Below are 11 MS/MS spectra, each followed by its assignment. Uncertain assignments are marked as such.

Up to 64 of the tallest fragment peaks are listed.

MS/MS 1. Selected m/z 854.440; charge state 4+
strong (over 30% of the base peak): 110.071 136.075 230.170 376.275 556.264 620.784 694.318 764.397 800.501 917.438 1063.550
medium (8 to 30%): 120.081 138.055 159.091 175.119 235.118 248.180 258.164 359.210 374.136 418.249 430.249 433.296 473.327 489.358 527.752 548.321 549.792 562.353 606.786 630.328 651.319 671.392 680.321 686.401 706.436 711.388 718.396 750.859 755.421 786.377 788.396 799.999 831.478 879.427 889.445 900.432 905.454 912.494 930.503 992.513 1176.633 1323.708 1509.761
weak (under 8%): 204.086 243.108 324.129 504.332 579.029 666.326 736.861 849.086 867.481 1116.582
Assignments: no assignments
Interpretation: none found

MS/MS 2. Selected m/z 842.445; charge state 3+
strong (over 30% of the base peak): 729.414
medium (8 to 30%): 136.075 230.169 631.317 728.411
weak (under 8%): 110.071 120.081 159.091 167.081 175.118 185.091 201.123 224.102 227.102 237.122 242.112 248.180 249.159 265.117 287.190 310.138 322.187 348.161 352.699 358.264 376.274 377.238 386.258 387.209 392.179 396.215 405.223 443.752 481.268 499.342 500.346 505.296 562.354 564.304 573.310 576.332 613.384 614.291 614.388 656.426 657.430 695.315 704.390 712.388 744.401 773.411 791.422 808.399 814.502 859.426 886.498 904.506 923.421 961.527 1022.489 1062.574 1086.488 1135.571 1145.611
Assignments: no assignments
Interpretation: unidentified

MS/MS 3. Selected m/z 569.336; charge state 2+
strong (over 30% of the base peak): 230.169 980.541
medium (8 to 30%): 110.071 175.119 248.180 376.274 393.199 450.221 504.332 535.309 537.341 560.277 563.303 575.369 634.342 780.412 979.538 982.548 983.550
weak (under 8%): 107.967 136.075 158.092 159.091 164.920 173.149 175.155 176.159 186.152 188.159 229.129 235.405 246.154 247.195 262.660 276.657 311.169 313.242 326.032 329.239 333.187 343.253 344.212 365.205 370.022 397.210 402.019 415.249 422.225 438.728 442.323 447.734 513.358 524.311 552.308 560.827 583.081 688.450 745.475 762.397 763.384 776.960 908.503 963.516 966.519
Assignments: intact tag at 230.169 | b(1) at 329.239 | y(1) at 376.274 | y(3) at 504.332 | a(3) at 535.309 | p-NH3++ at 560.827 | b(3) at 563.303 | y(4) at 575.369 | b(4) at 634.342 | b(6) at 762.397
Interpretation: (tmt)-VSM(ox)AGAK(tmt) (30%)

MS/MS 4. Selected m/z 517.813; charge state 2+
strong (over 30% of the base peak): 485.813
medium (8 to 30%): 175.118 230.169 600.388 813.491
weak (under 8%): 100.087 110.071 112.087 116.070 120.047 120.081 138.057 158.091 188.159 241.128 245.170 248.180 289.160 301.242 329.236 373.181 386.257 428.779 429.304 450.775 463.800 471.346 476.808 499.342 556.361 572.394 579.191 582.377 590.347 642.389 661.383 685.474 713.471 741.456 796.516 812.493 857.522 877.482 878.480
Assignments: R-NH3 immonium at 112.087 | y(1)-NH3 at 158.091 | y(1) at 175.118 | intact tag at 230.169 | a(1) at 301.242 | b(1) at 329.236 | b(2) at 386.257 | a(3) at 471.346 | p-CH4SO++ at 485.813 | b(3) at 499.342 | a(4) at 572.394 | b(4)-H2O at 582.377 | b(4) at 600.388 | y(6)-CH4SO at 642.389 | a(5) at 685.474 | b(5) at 713.471
Interpretation: (tmt)-VGLTLM(ox)R (85%)
Share of listed intensity explained: 73%

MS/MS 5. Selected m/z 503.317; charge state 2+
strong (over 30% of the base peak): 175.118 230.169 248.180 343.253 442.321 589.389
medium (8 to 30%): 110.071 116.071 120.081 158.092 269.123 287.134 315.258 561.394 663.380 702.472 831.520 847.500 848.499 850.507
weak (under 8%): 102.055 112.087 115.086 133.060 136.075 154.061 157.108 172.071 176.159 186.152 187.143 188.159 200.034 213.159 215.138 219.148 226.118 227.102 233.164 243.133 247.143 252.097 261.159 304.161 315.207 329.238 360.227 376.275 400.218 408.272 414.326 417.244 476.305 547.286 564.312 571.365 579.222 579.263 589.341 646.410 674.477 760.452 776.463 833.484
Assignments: no assignments
Interpretation: not identified

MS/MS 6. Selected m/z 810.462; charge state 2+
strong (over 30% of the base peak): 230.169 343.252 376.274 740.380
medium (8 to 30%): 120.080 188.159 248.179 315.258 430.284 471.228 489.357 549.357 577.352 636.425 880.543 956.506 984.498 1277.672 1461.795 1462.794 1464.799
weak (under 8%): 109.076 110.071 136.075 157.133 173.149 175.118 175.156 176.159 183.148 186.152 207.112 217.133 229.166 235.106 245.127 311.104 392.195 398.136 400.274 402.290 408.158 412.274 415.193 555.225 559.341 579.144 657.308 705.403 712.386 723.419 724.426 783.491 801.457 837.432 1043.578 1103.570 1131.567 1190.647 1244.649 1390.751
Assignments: H immonium at 110.071 | F immonium at 120.080 | intact tag at 230.169 | a(1) at 315.258 | b(1) at 343.252 | y(1) at 376.274 | a(2) at 402.290 | b(2)-H2O at 412.274 | b(2) at 430.284 | y(2) at 489.357 | a(3) at 549.357 | b(3)-H2O at 559.341 | b(3) at 577.352 | p-H2O++ at 801.457 | y(7) at 1043.578 | b(8) at 1131.567 | y(8) at 1190.647 | b(9) at 1244.649 | y(9) at 1277.672
Interpretation: (tmt)-LSFC(cam)ASHVIK(tmt) (45%)

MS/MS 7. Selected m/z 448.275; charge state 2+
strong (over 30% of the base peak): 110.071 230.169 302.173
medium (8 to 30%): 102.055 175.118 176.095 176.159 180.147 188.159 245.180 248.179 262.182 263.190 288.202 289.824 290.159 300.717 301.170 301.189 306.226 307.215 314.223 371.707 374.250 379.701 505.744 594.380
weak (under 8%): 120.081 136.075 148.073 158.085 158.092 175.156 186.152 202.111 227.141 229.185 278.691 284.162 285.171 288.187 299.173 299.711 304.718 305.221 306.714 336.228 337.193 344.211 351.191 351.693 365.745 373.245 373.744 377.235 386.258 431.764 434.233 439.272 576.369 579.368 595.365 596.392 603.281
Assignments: no assignments
Interpretation: not identified

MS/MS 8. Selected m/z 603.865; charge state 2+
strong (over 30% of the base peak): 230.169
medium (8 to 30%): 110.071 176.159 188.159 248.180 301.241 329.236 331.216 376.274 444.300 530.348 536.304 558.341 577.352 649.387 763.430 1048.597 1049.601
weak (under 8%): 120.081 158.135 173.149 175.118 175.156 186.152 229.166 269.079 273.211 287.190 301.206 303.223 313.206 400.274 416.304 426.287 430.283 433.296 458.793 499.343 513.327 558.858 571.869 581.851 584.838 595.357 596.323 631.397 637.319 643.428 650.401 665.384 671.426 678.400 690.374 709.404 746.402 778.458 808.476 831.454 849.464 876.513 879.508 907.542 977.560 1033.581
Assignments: intact tag at 230.169 | b(1) at 287.190 | y(1) at 376.274 | b(2) at 400.274 | a(4) at 530.348 | y(2) at 536.304 | b(4) at 558.341 | p-NH3++ at 595.357 | a(5) at 643.428 | y(3) at 649.387 | b(5) at 671.426 | b(6) at 831.454
Interpretation: (tmt)-GIASLC(cam)K(tmt) (40%)

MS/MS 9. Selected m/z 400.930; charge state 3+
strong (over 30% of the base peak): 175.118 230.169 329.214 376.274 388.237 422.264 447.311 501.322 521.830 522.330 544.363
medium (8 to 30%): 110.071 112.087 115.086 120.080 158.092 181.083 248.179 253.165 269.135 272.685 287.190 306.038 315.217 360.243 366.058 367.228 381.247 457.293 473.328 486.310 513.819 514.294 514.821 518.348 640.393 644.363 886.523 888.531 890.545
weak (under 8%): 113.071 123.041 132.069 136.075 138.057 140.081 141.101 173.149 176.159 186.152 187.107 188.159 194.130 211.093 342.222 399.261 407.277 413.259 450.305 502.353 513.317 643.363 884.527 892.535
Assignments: R-NH3 immonium at 112.087 | intact tag at 230.169 | y(3)++ at 272.685 | b(1) at 287.190 | b(4)++ at 329.214 | y(4)-NH3++ at 342.222 | a(2) at 360.243 | y(1) at 376.274 | b(2) at 388.237 | y(5)++ at 407.277 | b(6)++ at 413.259 | y(2) at 447.311 | a(3) at 473.328 | b(3) at 501.322 | y(3) at 544.363 | b(4)-NH3 at 640.393
Interpretation: (tmt)-GTLRPAK(tmt) (85%)
Share of listed intensity explained: 46%

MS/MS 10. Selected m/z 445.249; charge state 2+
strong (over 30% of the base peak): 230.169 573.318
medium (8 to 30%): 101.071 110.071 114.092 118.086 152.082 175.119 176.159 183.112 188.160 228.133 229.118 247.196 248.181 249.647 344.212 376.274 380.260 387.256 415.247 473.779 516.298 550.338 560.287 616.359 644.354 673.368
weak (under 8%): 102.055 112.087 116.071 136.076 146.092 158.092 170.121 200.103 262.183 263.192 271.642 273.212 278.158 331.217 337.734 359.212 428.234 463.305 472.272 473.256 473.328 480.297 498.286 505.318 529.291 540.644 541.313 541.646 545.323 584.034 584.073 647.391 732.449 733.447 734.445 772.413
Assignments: Q immonium at 101.071 | y(1) at 118.086 | y(2)-H2O at 228.133 | y(2)-NH3 at 229.118 | intact tag at 230.169 | b(1) at 344.212 | a(2) at 387.256 | b(2) at 415.247 | b(3)-H2O at 498.286 | b(3) at 516.298 | a(4) at 545.323 | b(4) at 573.318 | a(5) at 616.359 | b(5) at 644.354 | b(6) at 772.413
Interpretation: (tmt)-NATGAQV (75%)

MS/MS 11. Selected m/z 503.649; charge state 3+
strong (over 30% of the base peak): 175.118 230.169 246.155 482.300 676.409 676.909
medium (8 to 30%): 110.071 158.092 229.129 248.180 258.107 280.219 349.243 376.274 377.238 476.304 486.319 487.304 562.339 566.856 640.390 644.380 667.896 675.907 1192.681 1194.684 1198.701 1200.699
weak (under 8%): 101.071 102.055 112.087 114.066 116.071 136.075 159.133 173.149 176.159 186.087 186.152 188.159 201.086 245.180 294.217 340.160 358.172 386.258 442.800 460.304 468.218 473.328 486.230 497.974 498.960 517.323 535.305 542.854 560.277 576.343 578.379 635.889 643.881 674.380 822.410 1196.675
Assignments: E immonium at 102.055 | intact tag at 230.169 | a(1) at 349.243 | y(1) at 376.274 | b(1) at 377.238 | y(4)++ at 460.304 | b(2) at 476.304 | y(2)-H2O at 487.304 | p-NH3+++ at 497.974 | y(5)++ at 517.323 | y(3) at 562.339 | y(6)++ at 566.856
Interpretation: (tmt)-FVNK(tmt)GEK(tmt) (85%)
Share of listed intensity explained: 27%

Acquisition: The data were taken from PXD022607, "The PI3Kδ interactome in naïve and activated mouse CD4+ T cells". This one is from Mus musculus. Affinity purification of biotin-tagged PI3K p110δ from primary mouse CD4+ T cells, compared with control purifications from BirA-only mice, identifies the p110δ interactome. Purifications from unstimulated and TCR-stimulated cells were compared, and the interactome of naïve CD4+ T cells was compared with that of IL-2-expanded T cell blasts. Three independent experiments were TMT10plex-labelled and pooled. Experimental condition: material: CD4+ T cell blasts; extract: streptavidin affinity purification; mixed: p110δ-AviTag vs control pull-down, unstimulated vs TCR-stimulated. Digestion enzyme: trypsin. Acquisition details: instrument Q Exactive Plus, fragmentation HCD.